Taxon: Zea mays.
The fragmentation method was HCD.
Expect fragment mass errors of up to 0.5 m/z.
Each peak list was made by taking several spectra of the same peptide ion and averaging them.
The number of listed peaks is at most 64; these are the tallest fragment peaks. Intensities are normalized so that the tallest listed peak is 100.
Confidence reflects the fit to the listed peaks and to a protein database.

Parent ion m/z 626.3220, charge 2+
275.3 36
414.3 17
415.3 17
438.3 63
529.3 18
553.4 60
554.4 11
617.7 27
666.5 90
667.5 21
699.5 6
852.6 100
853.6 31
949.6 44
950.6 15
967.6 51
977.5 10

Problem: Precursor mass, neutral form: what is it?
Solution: Subtract 1.00728 from the m/z and multiply the result by 2: 1250.629 Da.

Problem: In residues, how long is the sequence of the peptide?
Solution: 10 residues long.

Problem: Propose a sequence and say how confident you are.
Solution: DGINWLDYKK (confidence 99%)

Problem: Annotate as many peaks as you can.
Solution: 275.3: y2; 438.3: y3; 553.4: y4; 666.5: y5; 852.6: y6; 699.5: b6; 977.5: b8; 949.6: y7-NH3 or a8; 617.7: parent-H2O++; 554.4: y4 13C; 667.5: y5 13C; 853.6: y6 13C